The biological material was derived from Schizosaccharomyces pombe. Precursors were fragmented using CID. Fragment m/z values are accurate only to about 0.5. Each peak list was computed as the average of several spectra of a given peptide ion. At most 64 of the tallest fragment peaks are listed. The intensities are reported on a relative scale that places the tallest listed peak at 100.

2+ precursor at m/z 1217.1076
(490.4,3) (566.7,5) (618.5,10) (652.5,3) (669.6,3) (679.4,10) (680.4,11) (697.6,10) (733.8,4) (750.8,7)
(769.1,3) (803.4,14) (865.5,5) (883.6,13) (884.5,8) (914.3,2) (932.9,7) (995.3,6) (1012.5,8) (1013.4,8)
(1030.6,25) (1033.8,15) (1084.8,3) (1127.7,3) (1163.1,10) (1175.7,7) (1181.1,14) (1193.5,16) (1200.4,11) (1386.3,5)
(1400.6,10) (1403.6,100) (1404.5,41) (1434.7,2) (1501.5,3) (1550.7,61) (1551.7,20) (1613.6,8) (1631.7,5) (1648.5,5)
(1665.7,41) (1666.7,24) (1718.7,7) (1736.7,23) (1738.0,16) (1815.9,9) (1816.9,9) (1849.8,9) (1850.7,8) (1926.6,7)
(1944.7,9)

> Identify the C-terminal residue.
R, arginine.

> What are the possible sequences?
1) NGVVTLLADFPLC[+57.0215]TEGQQLDSR (very high, 99%)

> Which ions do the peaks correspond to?
490.4 -> y4, 618.5 -> y5, 803.4 -> y7, 1193.5 -> y10, 1403.6 -> y12, 1550.7 -> y13, 1665.7 -> y14, 1736.7 -> y15, 1849.8 -> y16, 697.6 -> b7, 883.6 -> b9, 1030.6 -> b10, 1127.7 -> b11, 1400.6 -> b13, 1815.9 -> b17, 914.3 -> y8-18, 1175.7 -> y10-18, 1718.7 -> y15-18, 679.4 -> b7-18, 680.4 -> b7-17, 865.5 -> b9-18, 1012.5 -> b10-18, 1613.6 -> b15-17, 669.6 -> a7, 884.5 -> b9 M+1, 1404.5 -> y12 M+1, 1551.7 -> y13 M+1, 1666.7 -> y14 M+1, 1816.9 -> b17 M+1, 1850.7 -> y16 M+1